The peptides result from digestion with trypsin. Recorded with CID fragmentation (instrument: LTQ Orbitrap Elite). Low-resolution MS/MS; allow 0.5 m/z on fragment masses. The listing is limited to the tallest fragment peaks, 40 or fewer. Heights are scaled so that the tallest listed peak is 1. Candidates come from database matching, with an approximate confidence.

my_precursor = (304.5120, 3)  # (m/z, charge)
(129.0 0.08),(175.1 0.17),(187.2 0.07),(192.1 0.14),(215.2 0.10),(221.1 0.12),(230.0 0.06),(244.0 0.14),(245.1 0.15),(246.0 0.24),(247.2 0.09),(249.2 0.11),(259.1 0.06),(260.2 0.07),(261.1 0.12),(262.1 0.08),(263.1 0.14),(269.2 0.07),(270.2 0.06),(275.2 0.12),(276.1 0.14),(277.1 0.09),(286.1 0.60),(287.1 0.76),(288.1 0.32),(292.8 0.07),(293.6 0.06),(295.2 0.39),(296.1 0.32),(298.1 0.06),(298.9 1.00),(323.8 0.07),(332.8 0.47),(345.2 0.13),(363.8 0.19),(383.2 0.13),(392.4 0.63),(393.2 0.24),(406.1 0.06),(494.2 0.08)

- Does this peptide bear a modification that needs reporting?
  Modifications to report: none.

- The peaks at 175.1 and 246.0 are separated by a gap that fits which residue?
  Taking the difference yields 70.9, in agreement with alanine (A), residue mass 71.0.

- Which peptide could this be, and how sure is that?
  KGPFVHAR
Assignment confidence: high, 99%
Also possible: n/a

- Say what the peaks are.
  {"y1": 175.1, "y3++": 192.1, "y2": 246.0, "precursor-H2O+++": 298.9, "y6++": 363.8, "y3": 383.2, "y7++": 392.4}